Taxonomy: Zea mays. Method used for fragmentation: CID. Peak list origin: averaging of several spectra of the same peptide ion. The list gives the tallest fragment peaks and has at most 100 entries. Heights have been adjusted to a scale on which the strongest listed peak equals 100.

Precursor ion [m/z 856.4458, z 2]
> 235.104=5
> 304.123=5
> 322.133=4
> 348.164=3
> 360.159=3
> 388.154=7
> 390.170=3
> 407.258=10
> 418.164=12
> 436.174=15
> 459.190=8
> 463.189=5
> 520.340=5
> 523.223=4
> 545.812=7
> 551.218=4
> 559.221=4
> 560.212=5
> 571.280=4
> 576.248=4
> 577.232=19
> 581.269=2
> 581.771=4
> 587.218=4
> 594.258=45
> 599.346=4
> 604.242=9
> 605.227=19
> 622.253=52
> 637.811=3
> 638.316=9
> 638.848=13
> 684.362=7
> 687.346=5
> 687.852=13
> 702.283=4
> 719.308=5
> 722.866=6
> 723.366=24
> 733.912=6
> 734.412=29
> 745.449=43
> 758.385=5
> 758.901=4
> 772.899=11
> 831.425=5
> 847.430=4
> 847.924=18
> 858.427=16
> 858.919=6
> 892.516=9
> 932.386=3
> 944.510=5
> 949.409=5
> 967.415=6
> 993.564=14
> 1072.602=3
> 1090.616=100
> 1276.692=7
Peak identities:
m/z 407.26: y3
m/z 520.34: y4
m/z 745.45: y6
m/z 892.52: y7
m/z 993.56: y8
m/z 1090.62: y9
m/z 545.81: y9²⁺
m/z 1276.69: y10
m/z 638.85: y10²⁺
m/z 235.10: b2
m/z 322.13: b3
m/z 436.17: b4
m/z 622.25: b5
m/z 719.31: b6
m/z 967.42: b8
m/z 1072.60: y9-H2O
m/z 304.12: b3-H2O
m/z 418.16: b4-H2O
m/z 604.24: b5-H2O
m/z 605.23: b5-NH3
m/z 702.28: b6-NH3
m/z 949.41: b8-H2O
m/z 594.26: a5
m/z 847.43: p-H2O²⁺
m/z 847.92: p-NH3²⁺
m/z 388.15: int(SNW)
m/z 551.22: int(YSNW)
m/z 571.28: int(PTFPQ)
m/z 599.35: int(PQIFI)
m/z 684.36: int(PTFPQI)
Peptide: AYSNWPTFPQIFIK, 99%
Chemical formula: C85H118N18O20
Monoisotopic mass: 1710.8770 Da
Share of listed intensity explained: 67%
Backbone bonds with an ion: 9 of 13
Residues whose order the peaks leave open: A1-Y2, P9-Q10, F12-K14